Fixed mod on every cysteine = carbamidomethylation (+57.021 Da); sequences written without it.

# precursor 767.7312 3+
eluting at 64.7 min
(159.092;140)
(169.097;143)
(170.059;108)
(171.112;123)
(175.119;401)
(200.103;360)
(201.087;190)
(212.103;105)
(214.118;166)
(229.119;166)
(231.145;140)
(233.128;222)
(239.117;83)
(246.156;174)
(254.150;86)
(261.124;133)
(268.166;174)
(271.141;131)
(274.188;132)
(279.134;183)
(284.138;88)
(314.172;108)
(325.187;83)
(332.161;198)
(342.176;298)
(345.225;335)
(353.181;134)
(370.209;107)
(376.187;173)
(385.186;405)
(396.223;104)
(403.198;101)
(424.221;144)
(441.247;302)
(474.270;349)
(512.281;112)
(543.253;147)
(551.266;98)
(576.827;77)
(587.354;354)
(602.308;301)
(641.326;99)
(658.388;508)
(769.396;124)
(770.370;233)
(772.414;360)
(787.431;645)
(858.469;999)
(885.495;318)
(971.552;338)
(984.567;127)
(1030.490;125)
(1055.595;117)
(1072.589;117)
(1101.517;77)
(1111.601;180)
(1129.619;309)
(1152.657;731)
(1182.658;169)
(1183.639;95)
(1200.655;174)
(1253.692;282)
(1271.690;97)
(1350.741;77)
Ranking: no reliable match
Measured neutral mass: 2300.172 Da

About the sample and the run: Organism of origin: Streptomyces peucetius subsp. caesius. The digesting enzyme was trypsin. The fragmentation method was HCD, and the measurements were made on Q Exactive HF.